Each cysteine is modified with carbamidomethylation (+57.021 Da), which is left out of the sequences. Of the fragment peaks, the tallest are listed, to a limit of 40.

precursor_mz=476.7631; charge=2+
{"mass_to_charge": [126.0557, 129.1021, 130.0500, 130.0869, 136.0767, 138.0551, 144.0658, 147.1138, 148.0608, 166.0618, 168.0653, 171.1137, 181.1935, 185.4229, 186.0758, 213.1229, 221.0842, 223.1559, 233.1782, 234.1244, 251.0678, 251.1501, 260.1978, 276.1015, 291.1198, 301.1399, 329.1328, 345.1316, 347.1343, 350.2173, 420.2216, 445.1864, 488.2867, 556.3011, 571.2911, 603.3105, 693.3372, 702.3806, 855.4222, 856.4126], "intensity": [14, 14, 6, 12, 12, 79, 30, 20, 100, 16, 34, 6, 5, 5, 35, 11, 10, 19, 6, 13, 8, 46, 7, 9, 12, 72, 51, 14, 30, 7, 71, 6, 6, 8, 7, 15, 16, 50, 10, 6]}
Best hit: LHVDNNLK (confidence 99%)
Modifications: none | Elemental formula: C41H69N13O13 | Precursor mass error: -2.2 ppm | Share of listed intensity explained: 31% | Source protein: DNA, SC001 (AO090001000291, Q2UNN7) | Position in protein: 239-246 | Neutral mass: 951.512 Da | Termini: one end was not made by the enzyme | Stretches of unproven order: none
Peaks accounted for: 420.2216 y7^2+; 702.3806 y6; 251.1501 b2; 147.1138 y1; 223.1559 a2; 693.3372 b6; 603.3105 y5; 129.1021 y1-H2O; 130.0869 y1-NH3; 350.2173 b3; 260.1978 y2; 488.2867 y4

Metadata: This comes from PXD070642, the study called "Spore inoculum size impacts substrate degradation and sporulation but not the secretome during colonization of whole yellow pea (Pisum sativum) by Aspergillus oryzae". Organisms in this study: Lathyrus oleraceus and Aspergillus oryzae RIB40. Enzymatic digestion was performed using trypsin. MS instrument: Orbitrap Exploris 480.